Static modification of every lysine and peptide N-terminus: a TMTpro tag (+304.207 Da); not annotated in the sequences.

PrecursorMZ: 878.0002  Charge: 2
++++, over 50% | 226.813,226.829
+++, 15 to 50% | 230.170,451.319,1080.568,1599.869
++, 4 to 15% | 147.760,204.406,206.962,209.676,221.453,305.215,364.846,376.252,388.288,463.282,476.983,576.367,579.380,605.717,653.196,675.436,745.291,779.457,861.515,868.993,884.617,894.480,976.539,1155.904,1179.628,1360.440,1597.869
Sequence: ASLVWDEAQK, probability 0.99
Theoretical neutral mass: 1753.9860 Da; Share of listed intensity explained: 34%; Cleavages seen: 8 of 9; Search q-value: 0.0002; Order not fixed by the main ion series: E7-A8
Ions assigned: 305.215 [cleaved tag], 376.252 [b1+], 451.319 [y1+], 463.282 [b2+], 576.367 [b3+], 579.380 [y2+], 675.436 [b4+], 779.457 [y4+], 861.515 [b5+], 868.993 [parent-H2O++], 894.480 [y5+], 976.539 [b6+], 1080.568 [y6+], 1179.628 [y7+]

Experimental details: Proteins were subjected to digestion with trypsin. Spectra were acquired on Orbitrap Fusion Lumos.